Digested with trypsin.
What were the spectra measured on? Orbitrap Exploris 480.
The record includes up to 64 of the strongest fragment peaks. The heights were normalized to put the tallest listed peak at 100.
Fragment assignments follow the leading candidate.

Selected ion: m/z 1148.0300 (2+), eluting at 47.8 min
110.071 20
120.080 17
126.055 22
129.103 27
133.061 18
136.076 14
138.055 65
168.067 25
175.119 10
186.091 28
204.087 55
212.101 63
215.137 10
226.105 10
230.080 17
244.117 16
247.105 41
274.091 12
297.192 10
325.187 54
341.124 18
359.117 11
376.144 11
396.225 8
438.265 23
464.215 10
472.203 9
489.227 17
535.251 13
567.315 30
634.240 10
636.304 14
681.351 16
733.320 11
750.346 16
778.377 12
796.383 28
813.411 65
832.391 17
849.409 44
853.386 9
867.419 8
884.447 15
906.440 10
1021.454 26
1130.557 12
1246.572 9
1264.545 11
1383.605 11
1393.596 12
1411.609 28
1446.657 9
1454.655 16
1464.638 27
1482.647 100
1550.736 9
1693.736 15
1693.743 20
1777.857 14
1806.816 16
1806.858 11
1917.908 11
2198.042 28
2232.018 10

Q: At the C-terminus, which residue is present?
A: Asparagine (N).

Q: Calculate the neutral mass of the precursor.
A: The neutral mass is 2294.045 Da, from (m/z − 1.00728) × 2.

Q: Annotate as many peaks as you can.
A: y1 133.061, y2 247.105, y3 376.144, y4 489.227, y7 813.411, y8 884.447, y14 1446.657, b4 464.215, b5 535.251, b6 636.304, b7 750.346, b8 849.409, b9 906.440, b10 1021.454, b13 1264.545, b14 1411.609, b15 1482.647, b17 1693.743, b18 1806.816, y2-NH3 230.080, y3-NH3 359.117, y4-NH3 472.203, y7-NH3 796.383, y8-NH3 867.419, b7-NH3 733.320, b8-NH3 832.391, b14-H2O 1393.596, b15-H2O 1464.638, a15 1454.655, PNI internal 325.187, APNI internal 396.225, PNILE internal 567.315, immonium F 120.080, immonium Y 136.076

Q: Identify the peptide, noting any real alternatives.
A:
1. YGKDATNVGDEGGFAPNILENN [0.99]

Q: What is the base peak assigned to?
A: Identity of m/z 1482.647: b15 - the first 15 residues (YGKDATNVGDEGGFA), charge 1+.

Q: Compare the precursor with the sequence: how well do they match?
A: We calculate m/z 1148.0298, so the error is +0.1 ppm.

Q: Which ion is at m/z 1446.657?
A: m/z 1446.657 corresponds to y14, i.e. the last 14 residues (GDEGGFAPNILENN), charge 1+.

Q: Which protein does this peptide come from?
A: phosphopyruvate hydratase (ENO3, A0AAD8CMU5, Acipenser oxyrinchus), residues 200 to 221.